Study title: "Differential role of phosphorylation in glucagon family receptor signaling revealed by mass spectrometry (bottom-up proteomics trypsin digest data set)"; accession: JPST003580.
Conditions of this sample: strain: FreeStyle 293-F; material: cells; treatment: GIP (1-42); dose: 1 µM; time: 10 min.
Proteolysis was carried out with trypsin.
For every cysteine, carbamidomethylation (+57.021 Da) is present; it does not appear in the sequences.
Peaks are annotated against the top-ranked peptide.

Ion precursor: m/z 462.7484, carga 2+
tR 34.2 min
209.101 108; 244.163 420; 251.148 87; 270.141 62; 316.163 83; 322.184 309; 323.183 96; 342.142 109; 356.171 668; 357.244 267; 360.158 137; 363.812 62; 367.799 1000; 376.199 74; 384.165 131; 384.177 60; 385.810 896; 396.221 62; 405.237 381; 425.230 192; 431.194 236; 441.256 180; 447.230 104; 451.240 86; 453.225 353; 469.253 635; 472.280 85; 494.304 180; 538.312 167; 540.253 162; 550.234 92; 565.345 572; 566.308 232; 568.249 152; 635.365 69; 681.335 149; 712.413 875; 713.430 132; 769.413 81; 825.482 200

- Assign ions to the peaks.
  244.16 [y2 +PK] | 357.24 [y3 +L] | 494.30 [y4 +H] | 565.35 [y5 +A] | 712.41 [y6 +F] | 405.24 [y7(2+) +P] | 360.16 [b3 +DPF] | 431.19 [b4 +A] | 568.25 [b5 +H] | 681.34 [b6 +L] | 342.14 [b3-H2O] | 550.23 [b5-H2O] | 540.25 [a5] | 316.16 [internal-PFA] | 322.18 [internal-AHL] | 356.17 [internal-FAH] | 453.23 [internal-PFAH] | 469.25 [internal-FAHL] | 566.31 [internal-PFAHL]

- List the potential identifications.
  1. DPFAHLPK | secure, 99%

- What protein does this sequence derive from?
  Elongation factor 1-gamma (EEF1G, P26641), residues 278 to 285.

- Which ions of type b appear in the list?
  b3, b4, b5 and b6.

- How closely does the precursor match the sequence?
  m/z calculated: 462.7505. Resulting error: -4.6 ppm.

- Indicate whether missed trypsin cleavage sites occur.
  None.